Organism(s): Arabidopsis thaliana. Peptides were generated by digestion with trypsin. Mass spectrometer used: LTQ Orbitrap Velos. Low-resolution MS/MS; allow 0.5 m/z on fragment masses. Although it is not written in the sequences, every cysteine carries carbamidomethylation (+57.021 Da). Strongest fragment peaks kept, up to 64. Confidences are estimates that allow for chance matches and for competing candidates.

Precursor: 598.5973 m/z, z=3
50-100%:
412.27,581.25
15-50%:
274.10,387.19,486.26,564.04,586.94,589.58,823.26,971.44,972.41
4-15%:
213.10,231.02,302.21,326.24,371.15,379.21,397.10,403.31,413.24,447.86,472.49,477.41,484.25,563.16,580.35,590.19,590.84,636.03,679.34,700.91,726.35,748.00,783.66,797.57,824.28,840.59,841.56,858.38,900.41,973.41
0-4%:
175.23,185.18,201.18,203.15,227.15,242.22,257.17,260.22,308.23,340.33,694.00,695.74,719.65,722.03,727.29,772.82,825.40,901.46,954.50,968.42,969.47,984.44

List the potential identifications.
LSVGGHDYAAPDSSM[+15.9949]DR
Reliability: confident

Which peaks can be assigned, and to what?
[(412.27, "y7++"), (447.86, "y8++"), (477.41, "b10-H2O++"), (486.26, "b10++"), (636.03, "b13++"), (679.34, "b14++"), (726.35, "y6"), (727.29, "y6 M+1"), (748.00, "y14++"), (797.57, "y15++"), (823.26, "y7"), (824.28, "y7 M+1"), (900.41, "b9"), (901.46, "b9 M+1"), (971.44, "b10"), (972.41, "b10 M+1")]

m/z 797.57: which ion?
The ion y15++ accounts for m/z 797.57: the last 15 residues (VGGHDYAAPDSSMDR), charge 2+.

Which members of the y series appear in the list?
y6, y7, y8, y14 and y15.